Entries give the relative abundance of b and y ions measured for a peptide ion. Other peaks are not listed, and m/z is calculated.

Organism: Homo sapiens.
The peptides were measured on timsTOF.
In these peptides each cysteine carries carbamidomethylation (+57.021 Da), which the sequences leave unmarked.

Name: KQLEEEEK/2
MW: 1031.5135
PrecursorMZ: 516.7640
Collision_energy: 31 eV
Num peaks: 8
405.198 860 y3
534.241 564 y4
628.330 638 b5
663.283 527 y5
757.373 444 b6
776.367 786 y6
886.415 999 b7
904.426 351 y7

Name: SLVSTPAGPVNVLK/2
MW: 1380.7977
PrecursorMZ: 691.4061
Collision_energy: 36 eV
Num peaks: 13
300.192 802 b3
387.224 590 b4
473.308 573 y4
488.271 328 b5
656.361 483 b7
669.429 279 y6
713.383 516 b8
726.451 606 y7
797.488 237 y8
894.541 999 y9
995.588 450 y10
1082.620 884 y11
1181.689 786 y12

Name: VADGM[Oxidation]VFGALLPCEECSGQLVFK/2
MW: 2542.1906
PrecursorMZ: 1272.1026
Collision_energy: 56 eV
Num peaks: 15
294.181 130 y2
393.250 350 y3
490.197 337 b5
506.334 71 y4
589.265 422 b6
634.392 357 y5
691.414 506 y6
736.333 551 b7
793.355 999 b8
864.392 389 b9
977.476 720 b10
1090.560 448 b11
1187.613 123 b12
1453.645 234 y12
1566.729 318 y13

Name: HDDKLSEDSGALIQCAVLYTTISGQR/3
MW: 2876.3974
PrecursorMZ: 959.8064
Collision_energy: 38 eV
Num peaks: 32
447.231 380 y4
496.215 433 b4
560.315 473 y5
578.249 646 b11 2+
634.791 693 b12 2+
661.363 992 y6
684.851 480 y12 2+
691.333 633 b13 2+
748.880 606 y13 2+
755.363 999 b14 2+
762.410 573 y7
805.422 286 y14 2+
835.378 246 b15 2+
870.896 526 b16 2+
897.483 899 y16 2+
920.431 446 b17 2+
925.474 579 y8
925.993 366 y17 2+
940.401 320 b8
976.973 706 b18 2+
1038.558 440 y9
1058.504 599 b19 2+
1109.028 500 b20 2+
1137.626 380 y10
1155.491 539 b11
1216.094 673 b22 2+
1259.610 719 b23 2+
1268.575 353 b12
1352.150 433 b25 2+
1368.694 120 y12
1381.659 200 b13
1496.753 67 y13